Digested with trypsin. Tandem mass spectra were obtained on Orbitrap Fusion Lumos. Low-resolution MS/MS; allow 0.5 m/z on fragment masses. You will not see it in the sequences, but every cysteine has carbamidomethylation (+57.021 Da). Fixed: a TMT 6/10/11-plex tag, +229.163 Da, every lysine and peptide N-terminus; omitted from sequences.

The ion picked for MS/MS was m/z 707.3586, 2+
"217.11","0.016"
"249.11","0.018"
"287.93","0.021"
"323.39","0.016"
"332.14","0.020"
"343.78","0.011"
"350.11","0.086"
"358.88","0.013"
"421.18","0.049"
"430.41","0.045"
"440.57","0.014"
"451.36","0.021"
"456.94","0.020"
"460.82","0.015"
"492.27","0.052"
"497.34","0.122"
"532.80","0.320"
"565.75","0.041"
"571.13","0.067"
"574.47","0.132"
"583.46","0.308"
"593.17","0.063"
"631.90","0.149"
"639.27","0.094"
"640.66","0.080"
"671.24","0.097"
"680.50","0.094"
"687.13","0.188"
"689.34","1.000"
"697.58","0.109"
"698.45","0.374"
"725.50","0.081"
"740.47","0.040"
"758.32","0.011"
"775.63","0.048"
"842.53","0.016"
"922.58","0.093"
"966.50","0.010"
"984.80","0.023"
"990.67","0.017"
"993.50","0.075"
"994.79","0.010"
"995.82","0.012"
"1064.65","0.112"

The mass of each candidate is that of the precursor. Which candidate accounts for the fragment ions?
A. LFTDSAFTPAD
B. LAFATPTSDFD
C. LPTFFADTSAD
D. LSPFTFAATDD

Choose D, LSPFTFAATDD. Ion types: b and y; matched: 0 for A, 1 for B, 1 for C and 12 for D.

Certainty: 99%
Annotation: 249.11: y2 | 350.11: y3 | 421.18: y4 | 430.41: b2 | 492.27: y5 | 639.27: y6 | 698.45: precursor-H2O++ | 740.47: y7 | 775.63: b5 | 922.58: b6 | 966.50: y9-H2O | 993.50: b7 | 1064.65: b8